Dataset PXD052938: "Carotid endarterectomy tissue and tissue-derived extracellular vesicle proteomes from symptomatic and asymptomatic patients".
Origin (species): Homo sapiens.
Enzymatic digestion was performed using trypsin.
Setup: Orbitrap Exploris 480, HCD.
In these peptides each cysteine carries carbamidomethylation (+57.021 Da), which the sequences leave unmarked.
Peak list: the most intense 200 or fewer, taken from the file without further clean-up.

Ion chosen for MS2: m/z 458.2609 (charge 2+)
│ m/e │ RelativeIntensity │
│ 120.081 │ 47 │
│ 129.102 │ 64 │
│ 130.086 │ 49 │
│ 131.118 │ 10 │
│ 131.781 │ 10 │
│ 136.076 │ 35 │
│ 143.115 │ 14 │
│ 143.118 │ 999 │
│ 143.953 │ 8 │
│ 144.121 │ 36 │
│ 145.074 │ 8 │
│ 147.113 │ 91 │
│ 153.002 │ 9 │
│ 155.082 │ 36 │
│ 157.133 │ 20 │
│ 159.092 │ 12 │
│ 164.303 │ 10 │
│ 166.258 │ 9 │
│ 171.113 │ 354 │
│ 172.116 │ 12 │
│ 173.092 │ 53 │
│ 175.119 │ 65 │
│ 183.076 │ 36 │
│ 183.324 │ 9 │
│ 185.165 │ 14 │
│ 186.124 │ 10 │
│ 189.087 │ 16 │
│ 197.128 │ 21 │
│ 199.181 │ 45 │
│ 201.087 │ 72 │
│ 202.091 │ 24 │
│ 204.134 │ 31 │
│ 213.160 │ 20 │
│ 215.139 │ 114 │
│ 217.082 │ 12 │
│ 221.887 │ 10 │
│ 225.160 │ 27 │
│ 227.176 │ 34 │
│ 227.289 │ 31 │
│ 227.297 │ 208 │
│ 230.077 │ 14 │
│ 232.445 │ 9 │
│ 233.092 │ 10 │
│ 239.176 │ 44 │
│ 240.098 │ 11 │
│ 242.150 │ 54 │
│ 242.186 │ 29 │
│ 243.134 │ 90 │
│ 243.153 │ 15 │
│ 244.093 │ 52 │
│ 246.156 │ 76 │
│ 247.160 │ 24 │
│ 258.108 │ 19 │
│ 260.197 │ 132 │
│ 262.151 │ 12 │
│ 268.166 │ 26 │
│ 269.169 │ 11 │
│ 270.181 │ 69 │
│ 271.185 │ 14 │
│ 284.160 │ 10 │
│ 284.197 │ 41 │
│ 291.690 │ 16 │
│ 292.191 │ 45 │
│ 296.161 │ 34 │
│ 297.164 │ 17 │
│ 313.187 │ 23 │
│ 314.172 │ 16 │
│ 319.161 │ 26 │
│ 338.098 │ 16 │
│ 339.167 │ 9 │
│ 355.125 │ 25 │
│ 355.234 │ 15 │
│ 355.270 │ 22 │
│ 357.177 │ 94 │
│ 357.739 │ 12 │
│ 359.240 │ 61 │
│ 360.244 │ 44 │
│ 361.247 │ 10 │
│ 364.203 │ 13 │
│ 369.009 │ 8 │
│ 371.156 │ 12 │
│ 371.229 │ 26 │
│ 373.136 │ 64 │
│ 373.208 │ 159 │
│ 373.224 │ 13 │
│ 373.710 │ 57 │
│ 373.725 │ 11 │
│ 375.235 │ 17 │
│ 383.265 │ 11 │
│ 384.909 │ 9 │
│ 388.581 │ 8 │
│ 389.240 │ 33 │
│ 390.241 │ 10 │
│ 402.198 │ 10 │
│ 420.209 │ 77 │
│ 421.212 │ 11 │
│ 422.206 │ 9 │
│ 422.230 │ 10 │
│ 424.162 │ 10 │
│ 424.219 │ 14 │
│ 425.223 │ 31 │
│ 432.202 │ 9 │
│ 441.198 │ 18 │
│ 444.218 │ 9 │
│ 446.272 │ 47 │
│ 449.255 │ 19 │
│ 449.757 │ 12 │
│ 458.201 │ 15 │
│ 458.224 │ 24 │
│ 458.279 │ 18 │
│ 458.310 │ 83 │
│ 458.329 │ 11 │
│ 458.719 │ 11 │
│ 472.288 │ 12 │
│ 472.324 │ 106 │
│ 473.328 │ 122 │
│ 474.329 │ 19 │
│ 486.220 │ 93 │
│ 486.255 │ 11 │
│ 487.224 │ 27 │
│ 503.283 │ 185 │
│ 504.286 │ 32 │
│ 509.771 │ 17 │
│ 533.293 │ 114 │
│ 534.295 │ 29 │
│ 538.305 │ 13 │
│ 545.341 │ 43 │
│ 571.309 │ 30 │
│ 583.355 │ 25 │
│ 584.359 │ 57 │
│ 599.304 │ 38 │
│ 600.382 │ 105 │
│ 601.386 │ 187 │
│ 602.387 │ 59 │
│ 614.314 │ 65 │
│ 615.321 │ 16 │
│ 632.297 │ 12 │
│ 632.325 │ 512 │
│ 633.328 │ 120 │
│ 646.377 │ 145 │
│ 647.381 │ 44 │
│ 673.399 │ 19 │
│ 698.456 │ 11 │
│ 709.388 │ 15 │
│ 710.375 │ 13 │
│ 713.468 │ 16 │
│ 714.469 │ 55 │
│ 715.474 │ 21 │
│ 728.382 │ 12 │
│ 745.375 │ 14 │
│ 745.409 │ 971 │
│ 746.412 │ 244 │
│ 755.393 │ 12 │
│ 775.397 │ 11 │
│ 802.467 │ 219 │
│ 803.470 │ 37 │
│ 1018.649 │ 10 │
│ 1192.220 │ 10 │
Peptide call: GLLENELK
Confidence: 0.99
Alternative assignments: none found
Modifications: none; Formula: C40H70N10O14; Calculated monoisotopic mass: 914.5073 Da; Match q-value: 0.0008; From protein: LIM and cysteine-rich domains protein 1 (LMCD1, Q9NZU5); Protein's organism: Homo sapiens; Neutral mass: 914.507 Da; Order not fixed by the main ion series: G1-L2
Marked peaks:
  147.113 y1
  260.197 y2
  389.240 y3
  503.283 y4
  632.325 y5
  745.409 y6
  373.208 y6++
  171.113 b2
  284.197 b3
  129.102 y1-H2O
  130.086 y1-NH3
  242.186 y2-H2O
  371.229 y3-H2O
  486.255 y4-NH3
  614.314 y5-H2O
  728.382 y6-NH3
  364.203 y6-H2O++
  143.118 a2
  449.255 precursor-H2O++
  199.181 LL-CO internal
  215.139 LE-CO internal
  227.176 LL internal
  243.134 LE internal
  244.093 EN internal
  339.167 LEN-H2O internal
  355.125 ENE-H2O internal
  357.177 LEN internal
  373.136 ENE internal
  486.220 LENE internal
  144.121 a2 13C
  172.116 b2 13C
  373.710 y6++ 13C
  390.241 y3 13C
  449.757 precursor-H2O++ 13C
  487.224 LENE internal 13C
  504.286 y4 13C
  615.321 y5-H2O 13C
  633.328 y5 13C
  746.412 y6 13C
Looks chimeric with: EAIQLIAR [z=2] - y1 175.119, b2 201.087, y2 246.156, b3 314.172, y3 359.240, y4 472.324, y5 600.382, y6 713.468